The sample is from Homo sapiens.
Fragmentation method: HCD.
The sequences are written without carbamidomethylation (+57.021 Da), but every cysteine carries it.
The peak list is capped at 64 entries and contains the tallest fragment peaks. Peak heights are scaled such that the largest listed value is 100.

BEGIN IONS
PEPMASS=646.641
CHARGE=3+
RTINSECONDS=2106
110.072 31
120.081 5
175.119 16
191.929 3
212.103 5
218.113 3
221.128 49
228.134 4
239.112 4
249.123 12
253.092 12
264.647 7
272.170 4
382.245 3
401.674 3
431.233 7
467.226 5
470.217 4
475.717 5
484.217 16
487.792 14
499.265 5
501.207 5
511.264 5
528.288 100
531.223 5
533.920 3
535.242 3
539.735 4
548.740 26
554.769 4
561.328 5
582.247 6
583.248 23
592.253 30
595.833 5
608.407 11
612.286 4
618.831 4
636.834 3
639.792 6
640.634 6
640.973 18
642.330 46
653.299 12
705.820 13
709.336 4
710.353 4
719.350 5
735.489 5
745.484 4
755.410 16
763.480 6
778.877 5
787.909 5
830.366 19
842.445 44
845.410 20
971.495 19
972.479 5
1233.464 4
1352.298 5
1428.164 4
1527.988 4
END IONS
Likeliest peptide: TFDHTLDHESLNPGAQR [0.99]
Modified residues: none | Calculated mass: 1936.9028 Da | Cleavages seen: 11 of 16 | Protein match: Hexokinase-3 (HK3, P52790) | Residues: 289-305 | Residues whose order the peaks leave open: T1-F2, D3-H4, T5-L6, G14-Q16
Ion assignments: immonium H = 110.072, immonium F = 120.081, y_1 = 175.119, internal-NP = 212.103, a_2 = 221.128, internal-LN = 228.134, internal-HT = 239.112, b_2 = 249.123, internal-DH = 253.092, y_5^2+ = 264.647, y_4 = 431.233, internal-DHTL = 467.226, b_8^2+ = 484.217, b_4 = 501.207, y_5-NH3 = 511.264, y_5 = 528.288, b_9-H2O^2+ = 539.735, b_9^2+ = 548.740, y_10^2+ = 554.769, b_10-H2O^2+ = 583.248, b_10^2+ = 592.253, y_11^2+ = 612.286, b_11-H2O^2+ = 639.792, precursor-H2O^3+ = 640.634, precursor-NH3^3+ = 640.973, y_6 = 642.330, b_12^2+ = 705.820, y_13-H2O^2+ = 710.353, y_13^2+ = 719.350, y_7 = 755.410, y_14-H2O^2+ = 778.877, b_7 = 830.366, y_8 = 842.445, y_15^2+ = 845.410, y_9 = 971.495